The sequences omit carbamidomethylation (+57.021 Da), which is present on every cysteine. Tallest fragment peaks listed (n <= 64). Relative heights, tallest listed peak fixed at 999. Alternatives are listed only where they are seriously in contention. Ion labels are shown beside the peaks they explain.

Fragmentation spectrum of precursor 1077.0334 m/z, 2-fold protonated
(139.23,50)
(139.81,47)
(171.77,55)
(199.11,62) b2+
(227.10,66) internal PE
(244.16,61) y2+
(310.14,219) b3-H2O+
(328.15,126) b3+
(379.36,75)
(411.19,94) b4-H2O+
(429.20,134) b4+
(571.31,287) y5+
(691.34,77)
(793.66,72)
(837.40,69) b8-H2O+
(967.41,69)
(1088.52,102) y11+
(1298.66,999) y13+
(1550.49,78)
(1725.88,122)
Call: TPETPVTEPITNGSSAPETPK (confidence 90%)
Elemental formula: C92H149N23O36
Precursor error: -0.6 ppm
Bond coverage: 7 of 20
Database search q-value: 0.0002
Stretches of unproven order: T1-P2, P5-E8, P9-I10, T11-A16, P17-T19, P20-K21

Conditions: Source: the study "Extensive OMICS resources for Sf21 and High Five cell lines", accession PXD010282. The study covers Spodoptera frugiperda and Trichoplusia ni. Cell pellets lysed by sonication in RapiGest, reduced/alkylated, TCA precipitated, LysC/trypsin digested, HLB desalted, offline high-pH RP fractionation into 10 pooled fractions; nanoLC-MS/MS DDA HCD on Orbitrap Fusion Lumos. Sample conditions: strain: High Five; material: cells; extract: tryptic peptides, high pH reversed-phase prefractionated; method: MaxQuant Andromeda peak list, HCD FTMS. The protease used was trypsin. These are deconvoluted peaks, so an ion of higher charge, the precursor included, can appear at its 1+ m/z.